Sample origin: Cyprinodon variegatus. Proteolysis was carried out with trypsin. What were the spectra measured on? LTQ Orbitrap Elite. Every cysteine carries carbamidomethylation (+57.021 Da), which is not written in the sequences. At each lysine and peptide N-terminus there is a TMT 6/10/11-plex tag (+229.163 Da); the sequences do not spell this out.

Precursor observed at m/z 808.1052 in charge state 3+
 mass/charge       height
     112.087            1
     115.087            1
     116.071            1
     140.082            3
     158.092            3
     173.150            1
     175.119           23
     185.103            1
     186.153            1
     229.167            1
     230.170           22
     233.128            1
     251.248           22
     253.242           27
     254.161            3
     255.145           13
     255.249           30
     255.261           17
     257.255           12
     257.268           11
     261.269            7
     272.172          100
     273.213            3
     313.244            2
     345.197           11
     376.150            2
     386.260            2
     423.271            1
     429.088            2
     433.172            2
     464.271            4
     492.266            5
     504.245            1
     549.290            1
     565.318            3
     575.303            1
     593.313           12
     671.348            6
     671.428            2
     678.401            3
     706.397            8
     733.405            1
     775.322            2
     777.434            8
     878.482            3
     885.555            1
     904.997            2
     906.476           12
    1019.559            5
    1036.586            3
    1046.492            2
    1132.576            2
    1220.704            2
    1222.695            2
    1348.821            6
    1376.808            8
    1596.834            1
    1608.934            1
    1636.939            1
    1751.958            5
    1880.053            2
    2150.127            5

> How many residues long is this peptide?
The peptide has 17 residues.

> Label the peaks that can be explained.
272.17 [y2], 175.12 [y1], 230.17 [whole tag], 255.15 [y2-NH3], 593.31 [b3], 906.48 [b6], 345.20 [b1], 1376.81 [b8], 777.43 [b5], 706.40 [b4], 1348.82 [a8], 671.35 [y6], 1019.56 [b7], 492.27 [b2], 1751.96 [b11], 464.27 [a2], 254.16 [y2-H2O], 158.09 [y1-NH3], 878.48 [a6], 678.40 [a4], 565.32 [a3], 671.43 [int(AELK)], 1046.49 [y9], 905.00 [b12(2+)], 376.15 [int(PYD)], 433.17 [int(PYDG)], 1608.93 [a10], 112.09 [R-NH3 immonium], 1636.94 [b10], 575.30 [b3-H2O], 733.41 [int(KPYD)]

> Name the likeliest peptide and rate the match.
DFTLAELKPYDGVQDPR
Probability correct: 99%
Other candidates: none close

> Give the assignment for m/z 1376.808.
Identity of m/z 1376.808: b8 - the first 8 residues (DFTLAELK), charge 1+.

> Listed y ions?
y1, y2, y6 and y9.